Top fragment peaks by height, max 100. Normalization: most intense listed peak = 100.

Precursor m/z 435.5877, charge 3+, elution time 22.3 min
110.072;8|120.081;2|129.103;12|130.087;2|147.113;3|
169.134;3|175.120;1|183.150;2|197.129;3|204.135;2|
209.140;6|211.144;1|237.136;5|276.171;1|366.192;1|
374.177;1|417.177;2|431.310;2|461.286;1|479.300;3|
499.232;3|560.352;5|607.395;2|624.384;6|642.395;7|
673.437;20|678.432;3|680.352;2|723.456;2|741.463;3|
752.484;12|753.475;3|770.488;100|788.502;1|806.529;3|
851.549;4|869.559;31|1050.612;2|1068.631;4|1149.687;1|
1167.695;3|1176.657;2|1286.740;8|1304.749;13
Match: HVFDKAKFKGK, probability 0.99
PTMs: none
Mass error: +0.9 ppm
Explained intensity: 27%
Bond coverage: 9 of 10
Protein: TIMELESS-interacting protein (TIPIN, Q9BVW5)
Position in protein: 83-93
Order taken from the database: F8-K9
What each peak is:
y1: 147.113
y2: 204.135
y4: 479.300
y5: 607.395
y6: 678.432
y7: 806.529
y8 2+: 461.286
y9: 1068.631
y10: 1167.695
b2: 237.136
b4: 499.232
y1-H2O: 129.103
y1-NH3: 130.087
y9-H2O: 1050.612
y10-H2O: 1149.687
b3-H2O: 366.192
b6-H2O: 680.352
a2: 209.140
p: 1304.749
Imm-H: 110.072
Imm-F: 120.081

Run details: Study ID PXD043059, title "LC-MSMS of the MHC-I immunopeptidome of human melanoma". The sample material stems from Homo sapiens. Protease treatment was omitted before the peptides were measured. Instrument of acquisition: orbitrap.